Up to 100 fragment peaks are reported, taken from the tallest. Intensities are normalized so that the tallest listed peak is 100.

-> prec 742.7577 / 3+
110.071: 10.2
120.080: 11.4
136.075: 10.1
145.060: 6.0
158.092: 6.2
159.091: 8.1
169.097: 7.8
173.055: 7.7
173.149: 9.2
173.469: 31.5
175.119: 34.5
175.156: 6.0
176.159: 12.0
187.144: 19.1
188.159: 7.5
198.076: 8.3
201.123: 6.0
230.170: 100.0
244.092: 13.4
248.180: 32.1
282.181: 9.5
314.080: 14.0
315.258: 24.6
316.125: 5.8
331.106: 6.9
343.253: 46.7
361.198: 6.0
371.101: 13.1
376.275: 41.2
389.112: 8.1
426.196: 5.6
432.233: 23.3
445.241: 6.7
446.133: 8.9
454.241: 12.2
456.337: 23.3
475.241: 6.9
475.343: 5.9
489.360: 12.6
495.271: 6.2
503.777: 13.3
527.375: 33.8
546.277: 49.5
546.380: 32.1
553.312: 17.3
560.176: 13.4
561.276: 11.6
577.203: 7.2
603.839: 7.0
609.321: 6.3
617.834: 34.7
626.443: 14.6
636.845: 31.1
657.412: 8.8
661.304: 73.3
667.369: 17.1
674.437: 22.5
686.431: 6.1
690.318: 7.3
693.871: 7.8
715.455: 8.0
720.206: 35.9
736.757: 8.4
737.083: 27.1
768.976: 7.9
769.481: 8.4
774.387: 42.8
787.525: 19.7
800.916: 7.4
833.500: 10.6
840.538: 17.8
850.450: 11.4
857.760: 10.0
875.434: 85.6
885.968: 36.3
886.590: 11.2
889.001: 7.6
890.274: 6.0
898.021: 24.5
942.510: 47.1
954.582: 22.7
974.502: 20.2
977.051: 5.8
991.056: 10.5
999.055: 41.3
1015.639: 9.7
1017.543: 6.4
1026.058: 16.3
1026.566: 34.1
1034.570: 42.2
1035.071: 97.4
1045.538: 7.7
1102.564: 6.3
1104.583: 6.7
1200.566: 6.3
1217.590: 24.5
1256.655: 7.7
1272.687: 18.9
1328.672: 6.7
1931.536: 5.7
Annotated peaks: none
First choice: unidentified

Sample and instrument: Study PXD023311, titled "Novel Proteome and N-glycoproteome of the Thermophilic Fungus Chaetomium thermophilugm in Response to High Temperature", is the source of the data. The sample was obtained from Thermochaetoides thermophila. Recorded for this sample: strain: CGMCC 3.17990; material: mycelium; medium: CCM medium; time: 3 days growth; temperature: 30, 50 and 55 °C mixed in one TMT set; fraction: 6. Proteins were cut into peptides with trypsin. Acquired on Q Exactive Plus with HCD.